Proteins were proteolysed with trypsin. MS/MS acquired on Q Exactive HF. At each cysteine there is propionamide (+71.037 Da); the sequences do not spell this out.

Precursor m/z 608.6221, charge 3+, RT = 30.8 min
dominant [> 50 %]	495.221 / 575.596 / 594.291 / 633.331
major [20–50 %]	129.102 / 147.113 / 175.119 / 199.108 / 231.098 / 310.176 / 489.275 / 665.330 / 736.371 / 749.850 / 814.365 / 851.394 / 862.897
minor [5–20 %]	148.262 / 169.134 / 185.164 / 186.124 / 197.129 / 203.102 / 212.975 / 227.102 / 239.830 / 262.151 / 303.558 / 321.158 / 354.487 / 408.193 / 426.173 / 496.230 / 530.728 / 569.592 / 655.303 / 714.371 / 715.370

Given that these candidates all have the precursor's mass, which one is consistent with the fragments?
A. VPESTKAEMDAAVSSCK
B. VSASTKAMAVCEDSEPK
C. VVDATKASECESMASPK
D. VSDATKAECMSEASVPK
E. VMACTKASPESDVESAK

(A)
b and y ions with a match: 12 for A, 2 for B, 2 for C, 2 for D and 2 for E.

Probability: 0.99
Annotation:
147.113 → y1
321.158 → y2
408.193 → y3
495.221 → y4
594.291 → y5
665.330 → y6
736.371 → y7
851.394 → y8
749.850 → y14²⁺
814.365 → y15²⁺
862.897 → y16²⁺
575.596 → y16³⁺
197.129 → b2
129.102 → y1-H2O
169.134 → a2
199.108 → int(PE-CO)
227.102 → int(PE)